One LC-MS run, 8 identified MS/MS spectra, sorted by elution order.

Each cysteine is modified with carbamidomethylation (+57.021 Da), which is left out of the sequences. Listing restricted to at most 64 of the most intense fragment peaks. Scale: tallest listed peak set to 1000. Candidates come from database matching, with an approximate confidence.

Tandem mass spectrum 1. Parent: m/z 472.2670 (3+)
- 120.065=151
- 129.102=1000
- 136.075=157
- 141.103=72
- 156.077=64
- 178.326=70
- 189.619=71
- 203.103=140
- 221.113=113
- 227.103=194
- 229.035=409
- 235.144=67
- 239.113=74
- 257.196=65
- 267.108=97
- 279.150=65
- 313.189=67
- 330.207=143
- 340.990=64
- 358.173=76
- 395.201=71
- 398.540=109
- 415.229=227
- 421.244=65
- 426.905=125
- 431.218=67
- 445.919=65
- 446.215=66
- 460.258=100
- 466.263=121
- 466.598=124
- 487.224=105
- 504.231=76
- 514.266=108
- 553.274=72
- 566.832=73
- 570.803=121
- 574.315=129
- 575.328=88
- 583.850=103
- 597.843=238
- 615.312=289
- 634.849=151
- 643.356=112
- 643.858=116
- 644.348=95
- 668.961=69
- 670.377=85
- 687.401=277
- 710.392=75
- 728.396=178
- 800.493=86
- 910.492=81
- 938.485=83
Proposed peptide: KKTTDLIKEHTT
Confidence in the match: 0.99
Chemical formula: C61H107N17O21; Bond coverage: 9 of 11; Protein match: 1-phosphatidylinositol 4,5-bisphosphate phosphodiesterase beta-1 (PLCB1, Q9NQ66); Protein positions: 939-950; Observed mass: 1413.779 Da
Fragment annotation:
- y1, 120.07
- y2, 221.11
- y3, 358.17
- y4, 487.22
- y5, 615.31
- y6, 728.40
- y7 2+, 421.24
- y11 2+, 643.86
- b2, 257.20
- b2 2+, 129.10
- b5, 574.32
- b6, 687.40
- b7, 800.49
- b10 2+, 597.84
- y2-H2O, 203.10
- y6-H2O, 710.39
- y8-H2O, 938.49
- y10-H2O 2+, 570.80
- y11-H2O 2+, 634.85
- b5-NH3 2+, 279.15
- b6-NH3, 670.38
- parent-H2O 3+, 466.26
- parent-NH3 3+, 466.60
- int(HT), 239.11
- int(EH), 267.11
- int(KEH), 395.20

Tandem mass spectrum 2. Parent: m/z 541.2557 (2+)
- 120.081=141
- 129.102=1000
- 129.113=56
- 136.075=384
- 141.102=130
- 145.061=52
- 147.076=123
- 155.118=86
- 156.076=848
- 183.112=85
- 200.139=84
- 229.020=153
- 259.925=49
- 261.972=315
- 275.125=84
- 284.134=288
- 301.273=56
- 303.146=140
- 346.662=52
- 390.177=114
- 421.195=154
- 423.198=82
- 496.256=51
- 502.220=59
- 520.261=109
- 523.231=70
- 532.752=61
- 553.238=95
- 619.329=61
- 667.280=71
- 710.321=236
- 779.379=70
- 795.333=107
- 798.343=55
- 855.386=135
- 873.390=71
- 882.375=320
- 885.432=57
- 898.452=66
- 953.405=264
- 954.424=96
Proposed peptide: KASGANYSFH
Confidence in the match: 0.99
Chemical formula: C48H68N14O15; Bond coverage: 8 of 9; Protein match: Drebrin-like protein (DBNL, Q9UJU6); Protein positions: 134-143; Observed mass: 1080.497 Da
Fragment annotation:
- y1, 156.08
- y2, 303.15
- y3, 390.18
- y4, 553.24
- y5, 667.28
- y7, 795.33
- y8, 882.38
- y9, 953.41
- b2, 200.14
- b8, 779.38
- b2-NH3, 183.11
- parent-NH3 2+, 532.75
- int(SG), 145.06
- F immonium, 120.08
- Y immonium, 136.08

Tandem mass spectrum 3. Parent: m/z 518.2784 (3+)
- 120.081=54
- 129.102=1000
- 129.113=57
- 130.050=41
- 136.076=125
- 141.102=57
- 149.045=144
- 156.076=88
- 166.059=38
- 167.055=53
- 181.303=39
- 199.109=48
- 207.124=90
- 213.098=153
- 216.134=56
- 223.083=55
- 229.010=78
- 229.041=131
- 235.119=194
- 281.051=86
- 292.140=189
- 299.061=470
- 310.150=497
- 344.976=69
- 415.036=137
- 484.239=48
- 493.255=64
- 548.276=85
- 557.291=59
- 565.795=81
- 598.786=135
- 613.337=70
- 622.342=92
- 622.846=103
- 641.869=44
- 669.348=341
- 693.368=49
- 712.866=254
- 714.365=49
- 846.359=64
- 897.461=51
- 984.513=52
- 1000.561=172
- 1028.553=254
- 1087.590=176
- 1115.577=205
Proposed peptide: KSPSRPFQTTIPHG
Confidence in the match: 0.90
Chemical formula: C69H109N21O20; Bond coverage: 5 of 13; Protein match: Syntaxin-binding protein 5-like (STXBP5L, Q9Y2K9); Protein positions: 280-293; Observed mass: 1551.813 Da
Fragment annotation:
- y2, 213.10
- y3, 310.15
- y12 2+, 669.35
- y13 2+, 712.87
- b2, 216.13
- b10 2+, 565.80
- b11 2+, 622.34
- y3-H2O, 292.14
- b2-NH3, 199.11
- b10-NH3 2+, 557.29
- b11-H2O 2+, 613.34
- F immonium, 120.08
- R immonium, 129.11
- b11 2+ isotope, 622.85

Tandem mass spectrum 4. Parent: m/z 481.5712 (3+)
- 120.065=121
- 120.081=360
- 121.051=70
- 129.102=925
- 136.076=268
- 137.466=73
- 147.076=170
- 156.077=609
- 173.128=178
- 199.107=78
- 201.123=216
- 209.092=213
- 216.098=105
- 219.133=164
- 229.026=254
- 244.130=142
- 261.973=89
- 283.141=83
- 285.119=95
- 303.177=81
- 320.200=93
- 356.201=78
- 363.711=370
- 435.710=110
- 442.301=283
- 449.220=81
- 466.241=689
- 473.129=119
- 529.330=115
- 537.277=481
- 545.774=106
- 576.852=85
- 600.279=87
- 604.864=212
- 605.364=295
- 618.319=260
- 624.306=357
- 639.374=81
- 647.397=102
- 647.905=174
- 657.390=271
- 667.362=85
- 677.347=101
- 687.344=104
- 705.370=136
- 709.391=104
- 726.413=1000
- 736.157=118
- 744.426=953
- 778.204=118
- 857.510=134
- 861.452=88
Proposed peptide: KINFDSNSAYRQ
Confidence in the match: 0.99
Chemical formula: C62H95N19O21; Bond coverage: 6 of 11; Protein match: Succinate--CoA ligase [ADP-forming] subunit beta, mitochondrial (SUCLA2, Q9P2R7); Protein positions: 274-285; Observed mass: 1441.692 Da
Fragment annotation:
- y1, 147.08
- y2, 303.18
- y3, 466.24
- y4, 537.28
- y5, 624.31
- b5, 618.32
- y3-NH3, 449.22
- b6-H2O, 687.34
- F immonium, 120.08
- Y immonium, 136.08
Further peaks fit a co-eluting peptide: KTVISQSLS, charge 2, m/z 481.78; its peaks: y2 219.13, b4 442.30, b5 529.33, b6 657.39, b7 744.43, b8 857.51

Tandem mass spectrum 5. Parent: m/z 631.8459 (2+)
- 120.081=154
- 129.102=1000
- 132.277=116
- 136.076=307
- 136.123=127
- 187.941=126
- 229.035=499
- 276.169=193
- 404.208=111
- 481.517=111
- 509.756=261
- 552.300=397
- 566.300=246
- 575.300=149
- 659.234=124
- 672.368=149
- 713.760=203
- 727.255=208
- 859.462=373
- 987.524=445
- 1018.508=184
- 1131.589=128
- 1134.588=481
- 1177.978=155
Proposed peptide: KFQGGREASGIL
Confidence in the match: 0.90
Chemical formula: C55H91N17O17; Bond coverage: 5 of 11; Protein match: U6 snRNA-associated Sm-like protein LSm7 (LSM7, Q9UK45); Protein positions: 26-37; Observed mass: 1261.677 Da
Fragment annotation:
- y9, 859.46
- y10, 987.52
- y11, 1134.59
- b2, 276.17
- b10, 1018.51
- b10 2+, 509.76
- b11, 1131.59
- b11 2+, 566.30
- F immonium, 120.08

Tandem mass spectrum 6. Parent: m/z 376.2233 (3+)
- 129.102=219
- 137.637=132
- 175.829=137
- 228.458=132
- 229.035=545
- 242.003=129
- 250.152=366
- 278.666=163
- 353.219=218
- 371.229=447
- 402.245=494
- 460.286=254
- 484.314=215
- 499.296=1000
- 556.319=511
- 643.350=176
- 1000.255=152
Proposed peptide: KELLSGPNRL
Confidence in the match: 0.99
Chemical formula: C49H87N15O15; Bond coverage: 5 of 9; Protein match: Phosphoglucomutase-1 (PGM1, P36871); Protein positions: 209-218; Observed mass: 1125.648 Da
Fragment annotation:
- y3, 402.25
- y4, 499.30
- y4 2+, 250.15
- y5, 556.32
- y5 2+, 278.67
- y6, 643.35
- b3, 371.23
- b4, 484.31
- b3-H2O, 353.22

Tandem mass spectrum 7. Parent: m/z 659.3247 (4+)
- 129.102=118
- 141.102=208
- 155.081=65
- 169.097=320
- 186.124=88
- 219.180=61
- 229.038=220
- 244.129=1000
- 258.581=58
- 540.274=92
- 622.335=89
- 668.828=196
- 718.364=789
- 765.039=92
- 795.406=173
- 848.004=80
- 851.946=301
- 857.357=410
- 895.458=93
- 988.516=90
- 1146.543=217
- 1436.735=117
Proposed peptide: KRAEHQDKVDEVPGLSGQSDDVPAG
Confidence in the match: 0.90
Chemical formula: C109H176N34O42; Bond coverage: 8 of 24; Protein match: Breast carcinoma-amplified sequence 1 (BCAS1, O75363); Protein positions: 216-240; Observed mass: 2633.270 Da
Fragment annotation:
- y3, 244.13
- b5, 622.34
- b11 2+, 668.83
- b12 2+, 718.36
- b14 2+, 795.41
- b15 2+, 851.95
- b16 2+, 895.46
- b21 2+, 1146.54
- int(PA-CO), 141.10
- int(PG), 155.08
- int(PA), 169.10
- int(PGLSGQ), 540.27

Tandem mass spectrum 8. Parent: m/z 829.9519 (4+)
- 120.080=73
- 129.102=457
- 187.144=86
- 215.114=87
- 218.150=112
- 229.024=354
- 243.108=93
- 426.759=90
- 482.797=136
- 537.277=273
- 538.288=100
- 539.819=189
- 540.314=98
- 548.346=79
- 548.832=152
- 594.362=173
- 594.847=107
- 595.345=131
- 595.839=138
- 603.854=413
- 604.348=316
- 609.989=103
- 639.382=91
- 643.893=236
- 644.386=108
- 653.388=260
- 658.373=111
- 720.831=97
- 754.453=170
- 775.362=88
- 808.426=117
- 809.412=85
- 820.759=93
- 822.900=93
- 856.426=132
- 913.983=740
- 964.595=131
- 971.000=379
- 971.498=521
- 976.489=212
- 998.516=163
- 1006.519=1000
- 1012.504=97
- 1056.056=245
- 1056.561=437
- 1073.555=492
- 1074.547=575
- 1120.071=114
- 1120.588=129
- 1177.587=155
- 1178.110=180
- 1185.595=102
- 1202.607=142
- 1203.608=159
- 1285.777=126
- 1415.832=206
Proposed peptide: KPRTVATPLNQVANPNSAIFGGARPREEVVQ
Confidence in the match: 0.90
Chemical formula: C144H238N46O44; Bond coverage: 9 of 30; Protein match: Eukaryotic translation initiation factor 4H (EIF4H, Q15056); Protein positions: 214-244; Observed mass: 3315.778 Da
Fragment annotation:
- y15 2+, 808.43
- y17 2+, 913.98
- y18 2+, 971.00
- y19 2+, 1006.52
- y20 2+, 1056.06
- y21 2+, 1120.07
- b7, 754.45
- b9, 964.60
- b9 2+, 482.80
- b10 2+, 539.82
- b11 2+, 603.85
- b12 2+, 653.39
- b19 3+, 658.37
- b11-H2O 2+, 594.85
- b11-NH3 2+, 595.35
- b12-H2O 2+, 644.39
- F immonium, 120.08
- y18 2+ isotope, 971.50
- y20 2+ isotope, 1056.56

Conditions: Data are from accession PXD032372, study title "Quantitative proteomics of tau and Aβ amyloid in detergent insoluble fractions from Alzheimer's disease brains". Taxon: Homo sapiens. Sample conditions: material: frontal cortex; clinical group: Alzheimer's disease. Digestion of the proteins employed Lys-N. Mass spectrometer: Orbitrap Eclipse. Fragmentation method: HCD.